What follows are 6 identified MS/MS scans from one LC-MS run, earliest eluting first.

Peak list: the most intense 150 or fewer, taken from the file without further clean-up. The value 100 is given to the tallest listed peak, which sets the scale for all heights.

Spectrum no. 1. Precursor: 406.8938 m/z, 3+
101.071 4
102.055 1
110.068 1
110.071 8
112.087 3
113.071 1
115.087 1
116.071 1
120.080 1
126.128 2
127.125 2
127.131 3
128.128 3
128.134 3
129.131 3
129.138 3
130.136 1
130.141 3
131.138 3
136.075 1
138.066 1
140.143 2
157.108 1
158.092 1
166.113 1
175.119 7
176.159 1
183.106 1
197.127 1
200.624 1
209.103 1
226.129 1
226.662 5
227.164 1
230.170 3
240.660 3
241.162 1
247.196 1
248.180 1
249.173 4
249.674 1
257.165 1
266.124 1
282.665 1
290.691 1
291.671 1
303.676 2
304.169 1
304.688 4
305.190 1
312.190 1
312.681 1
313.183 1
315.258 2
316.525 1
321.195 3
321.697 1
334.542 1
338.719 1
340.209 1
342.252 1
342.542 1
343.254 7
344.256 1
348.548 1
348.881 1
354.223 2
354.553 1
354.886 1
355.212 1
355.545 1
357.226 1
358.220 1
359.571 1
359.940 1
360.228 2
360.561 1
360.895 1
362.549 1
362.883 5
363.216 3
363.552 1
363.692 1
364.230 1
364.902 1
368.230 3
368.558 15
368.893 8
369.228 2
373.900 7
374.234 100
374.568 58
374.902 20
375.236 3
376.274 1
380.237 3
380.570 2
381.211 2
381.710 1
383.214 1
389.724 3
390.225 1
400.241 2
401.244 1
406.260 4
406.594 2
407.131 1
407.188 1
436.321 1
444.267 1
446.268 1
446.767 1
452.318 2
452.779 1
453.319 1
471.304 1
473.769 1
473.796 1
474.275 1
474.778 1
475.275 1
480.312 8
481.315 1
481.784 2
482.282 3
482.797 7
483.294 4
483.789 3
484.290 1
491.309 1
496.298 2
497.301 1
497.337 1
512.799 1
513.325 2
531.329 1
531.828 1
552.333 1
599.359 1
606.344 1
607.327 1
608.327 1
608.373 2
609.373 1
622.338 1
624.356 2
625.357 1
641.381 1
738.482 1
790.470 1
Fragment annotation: immonium Q at 101.071, immonium H at 110.071, immonium R-17 at 112.087, reporter ion at 126.128, reporter ion at 127.125, reporter ion at 127.131, reporter ion at 128.128, reporter ion at 128.134, reporter ion at 129.131, reporter ion at 129.138, reporter ion at 130.136, reporter ion at 130.141, reporter ion at 131.138, y1-18 at 157.108, y1-17 at 158.092, y2^2 at 166.113, y1 at 175.119, y3-98^2 at 200.624, cleaved tag at 230.170, b2^2 at 240.660, b2^2+i at 241.162, y4-98^2 at 257.165, int HQ at 266.124, b3^2 at 304.688, b3^2+i at 305.190, a1 at 315.258, y5-98^2 at 321.195, y5-98^2+i at 321.697, b1 at 343.254, b1+i at 344.256, precursor-98^3 at 374.234, precursor-98^3+i at 374.568, precursor-98^3+2i at 374.902, precursor-98^3+3i at 375.236, y6-98^2 at 389.724, y6-98^2+i at 390.225, y3-98 at 400.241, y3-98+i at 401.244, a2 at 452.318, a2+i at 453.319, b6-98^2 at 473.796, b2 at 480.312, b2+i at 481.315, y4-98 at 513.325, b3 at 608.373, b3+i at 609.373, y5-98 at 641.381, b5-98 at 790.470
Best match: [TMT6plex]-LHQIS[Phospho]RR
Assignment confidence: 95%
Precursor error: -0.1 ppm
Explained intensity: 67%
Bonds covered: 5 of 6
Species: Danio rerio

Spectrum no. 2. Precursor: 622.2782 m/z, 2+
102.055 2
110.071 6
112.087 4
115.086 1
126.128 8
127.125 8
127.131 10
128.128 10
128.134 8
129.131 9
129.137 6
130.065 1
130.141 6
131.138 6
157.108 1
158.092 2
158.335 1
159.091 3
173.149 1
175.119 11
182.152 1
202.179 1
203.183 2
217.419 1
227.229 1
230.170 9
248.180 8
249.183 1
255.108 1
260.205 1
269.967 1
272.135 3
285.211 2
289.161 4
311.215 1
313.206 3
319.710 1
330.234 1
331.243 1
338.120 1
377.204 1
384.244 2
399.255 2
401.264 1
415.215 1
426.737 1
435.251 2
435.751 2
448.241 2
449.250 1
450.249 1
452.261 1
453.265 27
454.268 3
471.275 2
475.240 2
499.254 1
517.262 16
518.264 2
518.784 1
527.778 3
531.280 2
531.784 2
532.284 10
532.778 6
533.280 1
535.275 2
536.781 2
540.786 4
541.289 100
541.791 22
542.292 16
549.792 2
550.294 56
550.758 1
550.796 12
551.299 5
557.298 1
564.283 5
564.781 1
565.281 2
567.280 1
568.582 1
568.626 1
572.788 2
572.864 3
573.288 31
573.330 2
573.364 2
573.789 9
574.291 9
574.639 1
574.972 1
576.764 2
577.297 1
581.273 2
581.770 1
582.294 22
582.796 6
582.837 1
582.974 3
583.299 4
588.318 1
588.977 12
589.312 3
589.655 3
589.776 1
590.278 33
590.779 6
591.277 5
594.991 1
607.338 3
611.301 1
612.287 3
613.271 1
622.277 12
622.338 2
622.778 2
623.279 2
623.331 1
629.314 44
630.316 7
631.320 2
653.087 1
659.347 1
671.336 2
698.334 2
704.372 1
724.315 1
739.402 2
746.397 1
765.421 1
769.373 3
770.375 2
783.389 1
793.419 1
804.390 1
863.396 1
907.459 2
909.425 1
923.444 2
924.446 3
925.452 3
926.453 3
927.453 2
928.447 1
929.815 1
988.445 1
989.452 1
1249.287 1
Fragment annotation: immonium R-17 at 112.087, reporter ion at 126.128, reporter ion at 127.125, reporter ion at 127.131, reporter ion at 128.128, reporter ion at 128.134, reporter ion at 129.131, reporter ion at 129.137, reporter ion at 130.141, reporter ion at 131.138, y1-18 at 157.108, y1-17 at 158.092, immonium W at 159.091, y1 at 175.119, cleaved tag at 230.170, y2-17 at 272.135, y2 at 289.161, b1 at 377.204, b2-64 at 384.244, b2 at 448.241, y3 at 475.240, b3-98 at 517.262, b3-98+i at 518.264, precursor-98^2 at 573.288, precursor-98^2+i at 573.789, precursor-98^2+2i at 574.291, precursor-64^2 at 590.278, precursor-64^2+i at 590.779, precursor-64^2+2i at 591.277, y5-17 at 612.287, precursor-18^2 at 613.271, precursor^2 at 622.277, precursor^2+i at 622.778, precursor^2+2i at 623.279, y5 at 629.314, y5+i at 630.316, y5+2i at 631.320, b5-98 at 671.336, y6-98 at 698.334, y7-98 at 769.373, y7-98+i at 770.375
Best match: [TMT6plex]-M[Oxidation]AS[Phospho]PGWNR
Assignment confidence: 99%
Precursor error: -0.1 ppm
Explained intensity: 40%
Bonds covered: 6 of 7

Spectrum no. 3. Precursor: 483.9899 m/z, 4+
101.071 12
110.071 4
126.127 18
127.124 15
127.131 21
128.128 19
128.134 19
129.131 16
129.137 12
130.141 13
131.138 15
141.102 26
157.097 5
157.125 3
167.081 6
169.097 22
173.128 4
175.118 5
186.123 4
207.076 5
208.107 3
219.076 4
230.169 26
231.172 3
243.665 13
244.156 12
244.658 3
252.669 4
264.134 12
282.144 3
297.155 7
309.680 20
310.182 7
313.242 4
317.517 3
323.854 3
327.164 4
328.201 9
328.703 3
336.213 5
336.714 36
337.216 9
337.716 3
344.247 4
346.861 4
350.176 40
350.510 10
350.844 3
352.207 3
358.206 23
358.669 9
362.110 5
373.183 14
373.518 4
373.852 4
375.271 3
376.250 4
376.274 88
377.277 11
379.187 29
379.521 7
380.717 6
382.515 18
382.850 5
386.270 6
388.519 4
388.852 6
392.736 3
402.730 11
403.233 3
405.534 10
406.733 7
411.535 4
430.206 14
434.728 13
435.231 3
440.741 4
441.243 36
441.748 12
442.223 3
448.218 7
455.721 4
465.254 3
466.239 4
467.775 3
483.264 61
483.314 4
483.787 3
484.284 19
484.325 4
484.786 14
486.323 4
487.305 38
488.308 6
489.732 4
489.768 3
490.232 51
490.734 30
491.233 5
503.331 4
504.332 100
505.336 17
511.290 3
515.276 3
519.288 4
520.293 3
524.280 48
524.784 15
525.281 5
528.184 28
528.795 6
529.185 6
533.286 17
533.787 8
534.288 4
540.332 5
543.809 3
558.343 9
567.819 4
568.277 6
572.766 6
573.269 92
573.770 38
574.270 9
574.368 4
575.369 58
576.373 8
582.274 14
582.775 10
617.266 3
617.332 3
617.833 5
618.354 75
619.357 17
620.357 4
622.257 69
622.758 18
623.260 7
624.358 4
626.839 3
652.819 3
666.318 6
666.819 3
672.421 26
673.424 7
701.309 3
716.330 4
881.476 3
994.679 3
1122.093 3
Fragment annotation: immonium Q at 101.071, reporter ion at 126.127, reporter ion at 127.124, reporter ion at 127.131, reporter ion at 128.128, reporter ion at 128.134, reporter ion at 129.131, reporter ion at 129.137, reporter ion at 130.141, reporter ion at 131.138, int PA-28 at 141.102, int PA at 169.097, cleaved tag at 230.169, cleaved tag+i at 231.172, y2-17^2 at 244.156, y2-17^2+i at 244.658, y2^2 at 252.669, int PSP-18 at 264.134, int PSP at 282.144, int PAQ at 297.155, b3-98^2 at 309.680, b3-98^2+i at 310.182, y4-17^2 at 328.201, y4-17^2+i at 328.703, y4^2 at 336.714, y4^2+i at 337.216, y4^2+2i at 337.716, b4-98^2 at 358.206, b3^2 at 358.669, int S[Phospho]PP at 362.110, y1 at 376.274, y1+i at 377.277, b1 at 386.270, b5-98^2 at 406.733, b5^2 at 455.721, y2-18 at 486.323, y2-17 at 487.305, y2-17+i at 488.308, b6-98^2 at 490.232, b6-98^2+i at 490.734, b6-98^2+2i at 491.233, y2 at 504.332, y2+i at 505.336, y3-17 at 558.343, y3 at 575.369, y3+i at 576.373, b8-98^2 at 582.274, b8-98^2+i at 582.775, b3-98 at 618.354, b3-98+i at 619.357, b3-98+2i at 620.357, b8-18^2 at 622.257, b8-18^2+i at 622.758, b8-18^2+2i at 623.260, b10-98^2 at 666.318, b10-98^2+i at 666.819, y4 at 672.421, y4+i at 673.424, b3 at 716.330
Best match: [TMT6plex]-RYS[Phospho]PPS[Phospho]PSPAQK[TMT6plex]
Assignment confidence: 98%
Precursor error: -0.4 ppm
Explained intensity: 57%
Bonds covered: 7 of 11
Species: Danio rerio

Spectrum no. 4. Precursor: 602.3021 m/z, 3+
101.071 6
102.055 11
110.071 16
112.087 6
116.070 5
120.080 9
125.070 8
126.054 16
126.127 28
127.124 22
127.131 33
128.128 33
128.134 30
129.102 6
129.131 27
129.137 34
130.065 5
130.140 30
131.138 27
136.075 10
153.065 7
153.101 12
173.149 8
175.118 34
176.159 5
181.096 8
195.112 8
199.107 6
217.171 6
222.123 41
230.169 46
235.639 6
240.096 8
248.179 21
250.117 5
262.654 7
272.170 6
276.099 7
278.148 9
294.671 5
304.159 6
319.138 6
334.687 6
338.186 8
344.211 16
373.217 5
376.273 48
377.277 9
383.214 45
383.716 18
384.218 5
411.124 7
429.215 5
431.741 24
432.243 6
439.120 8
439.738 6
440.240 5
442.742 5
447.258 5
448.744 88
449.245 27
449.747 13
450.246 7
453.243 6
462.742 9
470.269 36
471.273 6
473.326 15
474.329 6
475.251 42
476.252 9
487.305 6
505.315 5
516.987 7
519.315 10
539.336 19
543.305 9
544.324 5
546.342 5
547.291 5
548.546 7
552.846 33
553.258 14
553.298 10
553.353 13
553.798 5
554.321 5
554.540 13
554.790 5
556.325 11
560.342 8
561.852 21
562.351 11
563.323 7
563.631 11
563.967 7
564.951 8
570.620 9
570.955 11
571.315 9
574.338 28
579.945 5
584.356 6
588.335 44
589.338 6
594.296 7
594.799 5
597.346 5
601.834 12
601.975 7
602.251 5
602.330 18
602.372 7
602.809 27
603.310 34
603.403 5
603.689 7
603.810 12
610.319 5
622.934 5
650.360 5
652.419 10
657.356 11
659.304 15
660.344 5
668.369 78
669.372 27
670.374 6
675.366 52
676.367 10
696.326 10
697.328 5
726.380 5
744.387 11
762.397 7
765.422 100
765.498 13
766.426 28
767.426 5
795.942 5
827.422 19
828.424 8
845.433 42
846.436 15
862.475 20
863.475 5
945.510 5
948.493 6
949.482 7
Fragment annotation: immonium R-17 at 112.087, reporter ion at 126.127, reporter ion at 127.124, reporter ion at 127.131, reporter ion at 128.128, reporter ion at 128.134, reporter ion at 129.131, reporter ion at 129.137, reporter ion at 130.140, reporter ion at 131.138, y1 at 175.118, int PT-18 at 181.096, int PP at 195.112, int PT at 199.107, cleaved tag at 230.169, y4^2 at 235.639, y6^2 at 334.687, b1 at 344.211, y3 at 373.217, y7^2 at 383.214, y7^2+i at 383.716, y7^2+2i at 384.218, y8^2 at 431.741, y8^2+i at 432.243, a2 at 447.258, y4-17 at 453.243, y4 at 470.269, y4+i at 471.273, b2 at 475.251, b2+i at 476.252, a3 at 560.342, y5 at 571.315, b3 at 588.335, b3+i at 589.338, y6-18 at 650.360, b4-18 at 657.356, y6 at 668.369, y6+i at 669.372, y6+2i at 670.374, b4 at 675.366, b4+i at 676.367, b5-18 at 744.387, b5 at 762.397, y7 at 765.422, y7+i at 766.426, y7+2i at 767.426, b6-98 at 845.433, b6-98+i at 846.436, y8 at 862.475, y8+i at 863.475, y9-98 at 945.510
Best match: [TMT6plex]-NMISST[Phospho]PPPTPPTR
Assignment confidence: 95%
Precursor error: +2.8 ppm
Explained intensity: 50%
Bonds covered: 12 of 13
Species: Danio rerio

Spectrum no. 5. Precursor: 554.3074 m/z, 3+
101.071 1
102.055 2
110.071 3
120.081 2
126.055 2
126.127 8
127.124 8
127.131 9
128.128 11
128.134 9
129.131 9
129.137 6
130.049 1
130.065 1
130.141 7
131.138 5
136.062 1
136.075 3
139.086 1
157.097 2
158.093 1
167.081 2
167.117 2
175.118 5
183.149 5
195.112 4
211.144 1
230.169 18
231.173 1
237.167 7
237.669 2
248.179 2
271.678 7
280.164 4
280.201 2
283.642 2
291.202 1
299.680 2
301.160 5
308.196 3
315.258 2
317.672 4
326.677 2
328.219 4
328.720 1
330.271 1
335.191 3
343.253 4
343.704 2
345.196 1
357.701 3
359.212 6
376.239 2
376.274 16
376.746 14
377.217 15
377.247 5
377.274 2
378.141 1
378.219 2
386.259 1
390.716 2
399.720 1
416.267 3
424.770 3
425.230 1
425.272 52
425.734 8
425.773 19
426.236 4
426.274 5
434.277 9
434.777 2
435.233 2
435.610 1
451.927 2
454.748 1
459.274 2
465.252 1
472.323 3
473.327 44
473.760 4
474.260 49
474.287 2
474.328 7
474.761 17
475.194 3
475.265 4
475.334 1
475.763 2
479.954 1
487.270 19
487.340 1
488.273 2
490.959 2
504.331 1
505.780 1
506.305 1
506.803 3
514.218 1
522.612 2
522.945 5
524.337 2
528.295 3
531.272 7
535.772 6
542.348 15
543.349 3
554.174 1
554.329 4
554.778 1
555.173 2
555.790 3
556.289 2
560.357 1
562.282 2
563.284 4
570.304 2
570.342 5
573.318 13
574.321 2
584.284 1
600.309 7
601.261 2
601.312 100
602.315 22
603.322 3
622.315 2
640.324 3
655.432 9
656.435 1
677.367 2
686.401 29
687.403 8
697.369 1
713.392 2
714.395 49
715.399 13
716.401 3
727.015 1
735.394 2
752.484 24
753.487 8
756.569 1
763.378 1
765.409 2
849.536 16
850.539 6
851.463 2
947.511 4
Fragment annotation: immonium Q at 101.071, immonium E at 102.055, reporter ion at 126.127, reporter ion at 127.124, reporter ion at 127.131, reporter ion at 128.128, reporter ion at 128.134, reporter ion at 129.131, reporter ion at 129.137, reporter ion at 130.141, reporter ion at 131.138, int PP-28 at 167.117, int IP-28 at 183.149, int PP at 195.112, int IP at 211.144, cleaved tag at 230.169, cleaved tag+i at 231.173, y2^2 at 237.167, y2^2+i at 237.669, y3-98^2 at 271.678, int IPP at 308.196, y4-98^2 at 328.219, y4-98^2+i at 328.720, b1 at 359.212, y1 at 376.274, y5-98^2 at 376.746, y5-98^2+i at 377.247, int PIS[Phospho] at 378.141, y6-98^2 at 425.272, y5^2 at 425.734, y6-98^2+i at 425.773, y5^2+i at 426.236, y6-98^2+2i at 426.274, a2 at 459.274, y6-18^2 at 465.252, y2 at 473.327, y6^2 at 474.260, y6^2+i at 474.761, int PPIS[Phospho] at 475.194, y6^2+2i at 475.265, y6^2+3i at 475.763, b2 at 487.270, b2+i at 488.273, y3-98 at 542.348, y3-98+i at 543.349, a3 at 573.318, a3+i at 574.321, b3-17 at 584.284, b3 at 601.312, b3+i at 602.315, b3+2i at 603.322, y3-18 at 622.315, y3 at 640.324, y4-98 at 655.432, y4-98+i at 656.435, a4 at 686.401, a4+i at 687.403, b4-17 at 697.369, b4 at 714.395, b4+i at 715.399, b4+2i at 716.401, y4-18 at 735.394, y5-98 at 752.484, y5-98+i at 753.487, y6-98 at 849.536, y6-98+i at 850.539, y6 at 947.511
Best match: [TMT6plex]-EQNIPPIS[Phospho]PK[TMT6plex]
Assignment confidence: 99%
Precursor error: +0.1 ppm
Explained intensity: 77%
Bonds covered: 8 of 9
Species: Danio rerio

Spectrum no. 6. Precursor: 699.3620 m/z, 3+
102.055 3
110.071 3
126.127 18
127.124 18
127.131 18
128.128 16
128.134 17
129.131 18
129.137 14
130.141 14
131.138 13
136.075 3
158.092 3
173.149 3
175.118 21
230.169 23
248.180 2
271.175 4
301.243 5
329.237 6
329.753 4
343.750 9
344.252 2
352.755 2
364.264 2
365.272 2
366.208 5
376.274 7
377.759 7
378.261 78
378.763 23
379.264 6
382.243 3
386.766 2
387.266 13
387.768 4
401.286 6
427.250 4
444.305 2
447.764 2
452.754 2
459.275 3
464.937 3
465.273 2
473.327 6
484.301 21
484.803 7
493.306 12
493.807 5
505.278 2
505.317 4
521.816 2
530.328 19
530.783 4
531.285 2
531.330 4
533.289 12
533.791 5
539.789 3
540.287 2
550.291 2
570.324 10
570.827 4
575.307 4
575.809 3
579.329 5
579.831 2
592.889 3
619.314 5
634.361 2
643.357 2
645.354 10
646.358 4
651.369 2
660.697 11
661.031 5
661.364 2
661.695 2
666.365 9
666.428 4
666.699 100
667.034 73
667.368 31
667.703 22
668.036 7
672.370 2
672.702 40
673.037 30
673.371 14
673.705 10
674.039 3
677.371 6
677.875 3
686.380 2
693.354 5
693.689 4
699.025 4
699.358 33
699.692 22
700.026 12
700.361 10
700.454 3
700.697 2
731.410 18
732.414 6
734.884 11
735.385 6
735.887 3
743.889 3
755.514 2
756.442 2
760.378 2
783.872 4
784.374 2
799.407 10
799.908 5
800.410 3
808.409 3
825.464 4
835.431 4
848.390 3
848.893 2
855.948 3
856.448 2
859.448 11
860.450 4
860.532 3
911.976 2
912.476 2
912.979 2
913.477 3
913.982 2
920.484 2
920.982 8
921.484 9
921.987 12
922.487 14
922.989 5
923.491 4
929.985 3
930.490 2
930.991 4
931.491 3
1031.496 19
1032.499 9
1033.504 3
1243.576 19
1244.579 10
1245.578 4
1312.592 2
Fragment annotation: immonium E at 102.055, reporter ion at 126.127, reporter ion at 127.124, reporter ion at 127.131, reporter ion at 128.128, reporter ion at 128.134, reporter ion at 129.131, reporter ion at 129.137, reporter ion at 130.141, reporter ion at 131.138, y1-17 at 158.092, y1 at 175.118, cleaved tag at 230.169, y2-17 at 271.175, a1 at 301.243, b1 at 329.237, b2^2 at 343.750, b2^2+i at 344.252, b3-98^2 at 378.261, b3-98^2+i at 378.763, b3-98^2+2i at 379.264, y3 at 401.286, b3^2 at 427.250, b5-98^2 at 484.301, b5-98^2+i at 484.803, y4 at 530.328, y4+i at 531.330, b5^2 at 533.289, b5^2+i at 533.791, b7-98^2 at 570.324, b7-98^2+i at 570.827, b7^2 at 619.314, y5 at 645.354, y5+i at 646.358, precursor-98^3 at 666.699, precursor-98^3+i at 667.034, precursor-98^3+2i at 667.368, precursor-98^3+3i at 667.703, b9-98^2 at 677.371, b9-98^2+i at 677.875, precursor-18^3 at 693.354, precursor-18^3+i at 693.689, precursor^3 at 699.358, precursor^3+i at 699.692, precursor^3+2i at 700.026, precursor^3+3i at 700.361, b10-98^2 at 734.884, b10-98^2+i at 735.385, b10-98^2+2i at 735.887, b3-98 at 755.514, y6 at 760.378, b10^2 at 783.872, b10^2+i at 784.374, b11-98^2 at 799.407, b11-98^2+i at 799.908, b11-98^2+2i at 800.410, y13-98^2 at 835.431, b11^2 at 848.390, b11^2+i at 848.893, b12-98^2 at 855.948, b12-98^2+i at 856.448, y7 at 859.448, y7+i at 860.450, y9 at 1031.496, y9+i at 1032.499, y9+2i at 1033.504, y11 at 1243.576, y11+i at 1244.579, y11+2i at 1245.578, y12-98 at 1312.592
Best match: [TMT6plex]-VK[TMT6plex]S[Phospho]PDGDVDDELLR
Assignment confidence: 99%
Precursor error: +1.8 ppm
Explained intensity: 69%
Bonds covered: 10 of 13
Species: Danio rerio

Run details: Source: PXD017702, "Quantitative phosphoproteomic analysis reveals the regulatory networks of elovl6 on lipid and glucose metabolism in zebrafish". The sample was sourced from Danio rerio. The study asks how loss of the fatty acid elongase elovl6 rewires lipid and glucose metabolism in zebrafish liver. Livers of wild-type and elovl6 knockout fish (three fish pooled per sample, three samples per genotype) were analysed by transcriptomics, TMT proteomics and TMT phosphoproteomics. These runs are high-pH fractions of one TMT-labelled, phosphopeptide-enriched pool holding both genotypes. Liver lysis in 8 M urea, trypsin digestion, TMT labelling and pooling, high-pH reverse-phase fractionation into 6 fractions, IMAC phosphopeptide enrichment; nanoLC (EASY-nLC 1000) Q Exactive Plus DDA, HCD. Experimental condition: material: liver; extract: IMAC phosphopeptide enrichment; tmt mix: wild type and elovl6 knockout livers. Proteolysis: trypsin. Instrument = Q Exactive Plus; fragmentation = HCD.